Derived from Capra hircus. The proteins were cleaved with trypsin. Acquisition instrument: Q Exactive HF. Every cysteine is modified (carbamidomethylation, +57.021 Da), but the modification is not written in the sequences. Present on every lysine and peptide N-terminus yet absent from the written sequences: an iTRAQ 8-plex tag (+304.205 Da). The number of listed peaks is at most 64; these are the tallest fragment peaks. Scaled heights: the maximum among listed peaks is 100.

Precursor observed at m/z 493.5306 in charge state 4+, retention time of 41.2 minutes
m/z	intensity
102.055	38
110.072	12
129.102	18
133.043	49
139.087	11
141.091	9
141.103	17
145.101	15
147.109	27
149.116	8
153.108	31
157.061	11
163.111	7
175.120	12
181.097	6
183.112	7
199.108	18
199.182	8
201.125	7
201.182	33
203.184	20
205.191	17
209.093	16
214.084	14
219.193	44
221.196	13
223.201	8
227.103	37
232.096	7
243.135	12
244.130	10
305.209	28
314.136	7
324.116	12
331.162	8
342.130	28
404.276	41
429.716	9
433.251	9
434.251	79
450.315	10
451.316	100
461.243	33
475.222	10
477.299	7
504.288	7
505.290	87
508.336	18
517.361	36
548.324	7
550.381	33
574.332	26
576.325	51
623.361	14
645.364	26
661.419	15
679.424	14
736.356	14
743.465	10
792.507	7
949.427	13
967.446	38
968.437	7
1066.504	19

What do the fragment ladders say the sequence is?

Precursor m/z = 493.5306, charge = 4+, neutral mass = 1970.093 Da.

From a start of water plus a proton (19.018), the y ions read from the C-terminal end:
y1 451.316: +432.298 = K(+304.21)
y2 550.381: +99.065 = V
y3 679.424: +129.043 = E
y4 792.507: +113.083 = L/I
Remainder from the last y ion to MH+: 1178.59 = an open gap

b ions read from the N-terminal end; the starting point is a proton (1.007):
b1 434.251: +433.244 = E with the terminal +304.21
b2 505.290: +71.039 = A
b3 576.325: +71.035 = A
b4 736.356: +160.031 = C(+57.02)
b? 967.446: +231.090 = an open gap
b? 1066.504: +99.058 = V

Across the two ladders, b 1066.504 to the complement of y 792.507: 113.10 = L/I

From these steps alone: EAAC{231.090}VLLEVK. Each L may be isoleucine.

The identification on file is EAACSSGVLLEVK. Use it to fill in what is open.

SSG accounts for the 231.090 gap (calc. 231.086).
Calculated mass 1970.097 Da; observed 1970.093 Da.

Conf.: firm
Matched peaks:
| m/z | ion |
|---|---|
| 451.316 | y1+ |
| 505.290 | b2+ |
| 434.251 | b1+ |
| 576.325 | b3+ |
| 133.043 | Imm-C(cam) |
| 967.446 | b7+ |
| 102.055 | Imm-E |
| 550.381 | y2+ |
| 305.209 | whole tag |
| 1066.504 | b8+ |
| 661.419 | y3-H2O+ |
| 679.424 | y3+ |
| 736.356 | b4+ |
| 949.427 | b7-H2O+ |
| 477.299 | a2+ |
| 792.507 | y4+ |